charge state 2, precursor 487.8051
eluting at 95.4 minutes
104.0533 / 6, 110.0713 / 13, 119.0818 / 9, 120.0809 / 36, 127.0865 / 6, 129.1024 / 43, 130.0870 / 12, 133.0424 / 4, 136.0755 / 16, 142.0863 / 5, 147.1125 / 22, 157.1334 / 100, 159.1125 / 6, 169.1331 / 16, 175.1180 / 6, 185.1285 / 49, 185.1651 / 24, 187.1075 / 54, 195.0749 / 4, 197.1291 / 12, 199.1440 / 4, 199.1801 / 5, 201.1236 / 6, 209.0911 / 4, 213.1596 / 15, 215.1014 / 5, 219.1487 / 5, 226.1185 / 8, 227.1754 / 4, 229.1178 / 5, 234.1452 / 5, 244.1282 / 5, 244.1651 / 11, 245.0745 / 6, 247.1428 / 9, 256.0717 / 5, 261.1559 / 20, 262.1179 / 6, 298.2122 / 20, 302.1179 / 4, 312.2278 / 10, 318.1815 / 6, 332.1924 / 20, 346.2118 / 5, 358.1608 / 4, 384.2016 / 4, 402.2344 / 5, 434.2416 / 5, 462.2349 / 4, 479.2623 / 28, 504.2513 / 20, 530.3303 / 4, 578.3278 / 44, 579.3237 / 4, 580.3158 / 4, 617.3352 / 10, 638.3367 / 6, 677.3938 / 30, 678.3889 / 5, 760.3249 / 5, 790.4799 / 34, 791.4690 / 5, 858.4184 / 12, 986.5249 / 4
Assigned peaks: 120.08 -> imm(F) | 129.10 -> y1-H2O | 130.09 -> y1-NH3 | 147.11 -> y1 | 157.13 -> a2 | 185.13 -> b2 | 185.17 -> int(LV-CO) | 199.14 -> int(VV) | 199.18 -> int(IL-CO) | 213.16 -> int(LV) | 219.15 -> int(VF-CO) | 227.18 -> int(IL) | 244.13 -> y2-NH3 | 247.14 -> int(VF) | 261.16 -> y2 | 298.21 -> b3 | 312.23 -> int(LVV) | 318.18 -> int(VFA) | 332.19 -> y3 | 346.21 -> int(VVF) | 462.23 -> y4-NH3 | 479.26 -> y4 | 578.33 -> y5 | 677.39 -> y6 | 790.48 -> y7
First choice: AILVVFANK (prob. 99%)
PTMs: none
Chemical formula: C47H79N11O11
Monoisotopic mass: 973.5961 Da
Explained intensity: 64%
Cleavages seen: 7 of 8
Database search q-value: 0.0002
Source protein: ADP-ribosylation factor-like protein 1 (Arl1, P61211)
Location: 119-127
Protein's organism: Mus musculus

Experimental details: Species sampled: Mus musculus. The digest was prepared with trypsin.